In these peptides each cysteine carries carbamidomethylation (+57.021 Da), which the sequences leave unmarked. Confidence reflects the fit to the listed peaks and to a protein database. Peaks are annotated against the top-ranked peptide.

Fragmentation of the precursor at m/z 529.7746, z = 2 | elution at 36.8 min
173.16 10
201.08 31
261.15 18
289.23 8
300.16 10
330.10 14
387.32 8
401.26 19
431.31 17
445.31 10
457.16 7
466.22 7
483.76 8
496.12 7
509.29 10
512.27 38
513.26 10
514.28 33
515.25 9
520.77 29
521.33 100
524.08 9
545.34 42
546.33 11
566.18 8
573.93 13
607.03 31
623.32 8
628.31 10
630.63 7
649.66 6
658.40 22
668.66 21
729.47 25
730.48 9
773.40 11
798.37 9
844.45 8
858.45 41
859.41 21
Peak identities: y2 = 261.15; y4 = 431.31; y5 = 545.34; y6 = 658.40; y7 = 729.47; y8 = 858.45; b2 = 201.08; b3 = 330.10; b4 = 401.26; b5 = 514.28; b6 = 628.31; b8 = 798.37; b5-H2O = 496.12; a2 = 173.16; p-H2O^2+ = 520.77; b5 isotope = 515.25; y5 isotope = 546.33; y7 isotope = 730.48; y8 isotope = 859.41
Likeliest peptide: AEEALNGLNK
Estimated confidence: almost certain, 99%
Calculated mass: 1057.5404 Da | Precursor error: -5.4 ppm | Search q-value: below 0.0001

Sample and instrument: The sample was prepared from Prymnesium parvum. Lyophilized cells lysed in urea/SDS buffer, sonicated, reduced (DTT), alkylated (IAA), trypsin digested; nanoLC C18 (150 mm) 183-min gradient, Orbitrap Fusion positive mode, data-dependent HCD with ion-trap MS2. Sample conditions: strain: 12B1; material: lyophilized cell pellet; extract: tryptic peptides (urea/SDS lysate). The peptides come from proteins digested with trypsin. Tandem mass spectra were obtained on Orbitrap Fusion by means of CID fragmentation. The fragment scans are low resolution (about ±0.5 m/z).